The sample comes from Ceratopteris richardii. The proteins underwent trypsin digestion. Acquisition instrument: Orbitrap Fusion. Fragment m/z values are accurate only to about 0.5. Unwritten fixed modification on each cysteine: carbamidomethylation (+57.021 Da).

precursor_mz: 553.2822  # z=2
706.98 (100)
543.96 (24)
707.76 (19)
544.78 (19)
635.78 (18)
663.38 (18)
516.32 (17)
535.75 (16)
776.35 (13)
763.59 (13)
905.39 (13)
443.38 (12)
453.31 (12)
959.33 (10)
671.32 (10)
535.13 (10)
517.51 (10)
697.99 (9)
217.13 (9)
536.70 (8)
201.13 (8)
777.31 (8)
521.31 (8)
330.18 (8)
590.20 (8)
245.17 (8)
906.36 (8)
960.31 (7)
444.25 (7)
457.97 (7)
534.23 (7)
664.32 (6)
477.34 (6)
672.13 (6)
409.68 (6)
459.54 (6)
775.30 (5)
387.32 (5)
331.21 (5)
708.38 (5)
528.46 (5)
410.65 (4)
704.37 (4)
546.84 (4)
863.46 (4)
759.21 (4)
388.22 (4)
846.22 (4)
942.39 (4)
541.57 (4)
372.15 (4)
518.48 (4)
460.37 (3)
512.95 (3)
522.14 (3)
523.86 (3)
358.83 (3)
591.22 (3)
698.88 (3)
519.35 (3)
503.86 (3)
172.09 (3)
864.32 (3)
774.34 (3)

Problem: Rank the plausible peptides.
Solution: AEEIM(+15.99)GQAIK
Confidence: almost certain, 99%

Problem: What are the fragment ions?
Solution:
201.13	b2
330.18	b3
443.38	b4
453.31	y8^2+
516.32	y5
590.20	b5
591.22	b5 13C
663.38	y6
664.32	y6 13C
775.30	b7
776.35	y7
777.31	y7 13C
905.39	y8
906.36	y8 13C
942.39	b9-NH3
959.33	b9
960.31	b9 13C

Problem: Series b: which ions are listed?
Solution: b2, b3, b4, b5, b7 and b9.

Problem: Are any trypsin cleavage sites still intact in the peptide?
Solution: The peptide contains none.

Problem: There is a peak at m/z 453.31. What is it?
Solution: That's y8^2+ at m/z 453.31, in other words the last 8 residues (EIMGQAIK), charge 2+.